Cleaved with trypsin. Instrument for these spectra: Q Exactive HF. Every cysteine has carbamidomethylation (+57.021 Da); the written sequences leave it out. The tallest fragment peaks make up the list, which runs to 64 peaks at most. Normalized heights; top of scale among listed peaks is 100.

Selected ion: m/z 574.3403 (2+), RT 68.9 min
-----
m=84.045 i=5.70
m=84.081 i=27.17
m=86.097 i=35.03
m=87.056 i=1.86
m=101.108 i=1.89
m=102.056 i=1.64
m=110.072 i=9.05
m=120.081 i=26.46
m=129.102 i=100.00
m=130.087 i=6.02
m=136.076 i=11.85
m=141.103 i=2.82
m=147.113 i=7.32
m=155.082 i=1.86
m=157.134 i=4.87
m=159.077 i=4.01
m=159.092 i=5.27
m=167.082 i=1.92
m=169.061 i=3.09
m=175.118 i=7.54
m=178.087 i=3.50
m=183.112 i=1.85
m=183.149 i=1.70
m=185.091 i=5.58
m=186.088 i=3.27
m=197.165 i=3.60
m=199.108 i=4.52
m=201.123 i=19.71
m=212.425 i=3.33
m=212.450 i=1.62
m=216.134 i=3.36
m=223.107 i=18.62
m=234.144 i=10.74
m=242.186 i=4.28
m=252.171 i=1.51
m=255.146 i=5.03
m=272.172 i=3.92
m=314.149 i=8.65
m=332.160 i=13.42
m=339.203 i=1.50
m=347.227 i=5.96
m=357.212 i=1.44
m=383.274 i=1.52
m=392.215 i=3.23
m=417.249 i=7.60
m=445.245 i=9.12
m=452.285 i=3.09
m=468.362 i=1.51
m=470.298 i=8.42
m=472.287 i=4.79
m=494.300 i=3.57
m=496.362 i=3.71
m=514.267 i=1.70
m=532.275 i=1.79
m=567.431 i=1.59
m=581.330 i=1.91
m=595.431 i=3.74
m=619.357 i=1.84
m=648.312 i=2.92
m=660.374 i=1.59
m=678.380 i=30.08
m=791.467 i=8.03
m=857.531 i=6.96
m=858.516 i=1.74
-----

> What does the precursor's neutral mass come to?
1146.666 Da, found by subtracting 1.00728 from the m/z and multiplying the difference by 2.

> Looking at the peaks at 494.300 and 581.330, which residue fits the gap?
The difference is 87.030, which corresponds to serine (S), residue mass 87.032.

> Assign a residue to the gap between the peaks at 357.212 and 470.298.
The distance between the peaks is 113.086, which fits the residue mass of leucine or isoleucine (L/I), 113.084.

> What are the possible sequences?
DLKIPSFLSK
How sure: 99%

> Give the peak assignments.
147.11: y1 | 234.14: y2 | 347.23: y3 | 494.30: y4 | 581.33: y5 | 678.38: y6 | 791.47: y7 | 357.21: b3 | 470.30: b4 | 129.10: y1-H2O | 130.09: y1-NH3 | 216.13: y2-H2O | 660.37: y6-H2O | 339.20: b3-H2O | 452.29: b4-H2O | 201.12: a2 | 314.15: int. PSF-H2O | 332.16: int. PSF | 445.25: int. IPSF | 532.28: int. PSFLS | 84.08: Imm-K-NH3 | 86.10: Imm-L/I | 101.11: Imm-K | 120.08: Imm-F
Likely co-fragmented peptide: LRLIVFDVNEETGSK [z=3] - 383.27: b3 | 392.22: y4 | 496.36: b4 | 595.43: b5